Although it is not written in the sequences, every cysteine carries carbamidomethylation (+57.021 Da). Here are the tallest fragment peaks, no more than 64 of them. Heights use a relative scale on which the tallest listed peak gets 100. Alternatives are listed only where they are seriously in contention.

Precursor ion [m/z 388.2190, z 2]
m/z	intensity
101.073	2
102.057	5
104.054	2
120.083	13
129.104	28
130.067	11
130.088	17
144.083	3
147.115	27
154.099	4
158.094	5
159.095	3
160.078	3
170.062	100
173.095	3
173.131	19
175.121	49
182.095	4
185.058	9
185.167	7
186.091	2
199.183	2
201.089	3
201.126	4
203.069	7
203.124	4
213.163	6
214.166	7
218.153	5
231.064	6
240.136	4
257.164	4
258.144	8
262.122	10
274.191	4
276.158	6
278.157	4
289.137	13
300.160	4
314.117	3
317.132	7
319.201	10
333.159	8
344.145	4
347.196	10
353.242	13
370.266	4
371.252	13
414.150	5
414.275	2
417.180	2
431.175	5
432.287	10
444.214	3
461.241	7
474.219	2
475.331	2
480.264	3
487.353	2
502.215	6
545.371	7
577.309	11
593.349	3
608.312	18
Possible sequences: {"DDLLTAK": "confident, 99%"}
Chemical formula: C33H58N8O13 | Calculated mass: 774.4123 Da | Precursor mass error: +14.3 ppm | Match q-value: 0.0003 | Observed mass: 774.423 Da | Order not fixed by the main ion series: none
Ions assigned:
y1-H2O: 129.104
y1-NH3: 130.088
y1: 147.115
y2-NH3: 201.126
a2: 203.069
y2: 218.153
b2: 231.064
y3: 319.201
y4-H2O: 414.275
y4: 432.287
y5: 545.371

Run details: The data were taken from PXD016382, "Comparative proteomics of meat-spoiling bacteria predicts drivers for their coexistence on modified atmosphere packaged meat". Recorded for this sample: material: bacterial cells; medium: meat simulation medium; time: exponential growth phase. Enzymatic digestion was performed using trypsin. Mass spectrometer Q Exactive HF-X, fragmentation HCD.